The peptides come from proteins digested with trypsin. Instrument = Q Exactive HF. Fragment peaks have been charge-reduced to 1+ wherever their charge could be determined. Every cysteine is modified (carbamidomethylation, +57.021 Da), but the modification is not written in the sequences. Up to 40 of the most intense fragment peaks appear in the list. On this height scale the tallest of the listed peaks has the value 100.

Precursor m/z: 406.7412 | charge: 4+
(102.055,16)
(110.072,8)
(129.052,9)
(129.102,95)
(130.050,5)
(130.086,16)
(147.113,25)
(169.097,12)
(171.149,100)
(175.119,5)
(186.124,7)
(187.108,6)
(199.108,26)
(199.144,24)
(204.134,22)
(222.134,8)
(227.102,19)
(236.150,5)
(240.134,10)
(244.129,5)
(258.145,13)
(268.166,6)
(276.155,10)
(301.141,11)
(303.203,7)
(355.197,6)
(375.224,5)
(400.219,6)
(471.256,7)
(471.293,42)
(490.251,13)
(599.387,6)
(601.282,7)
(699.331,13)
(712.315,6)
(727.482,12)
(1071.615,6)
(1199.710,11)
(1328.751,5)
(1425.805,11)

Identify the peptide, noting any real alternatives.
VVPEKGTADKKPAVGK
P(correct): 0.99

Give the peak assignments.
mz,ion
102.06,immonium E
129.10,y1-18
130.09,y1-17
147.11,y1
169.10,internal-PA
171.15,a2
186.12,y2-18
187.11,y2-17
199.11,internal-PE-28
199.14,b2
204.13,y2
227.10,internal-PE
236.15,y5(2+)
240.13,internal-EK-18
244.13,internal-DK
258.15,internal-EK
268.17,b5-18(2+)
303.20,y3
355.20,internal-PEK
471.29,y5
599.39,y6
727.48,y7
1071.62,y11
1199.71,y12
1328.75,y13
1425.81,y14

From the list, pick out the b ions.
b2.

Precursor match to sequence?
Taking 406.7412 as the calculated m/z, the error equals +0.1 ppm.

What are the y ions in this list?
y1, y2, y3, y5, y6, y7, y11, y12, y13 and y14.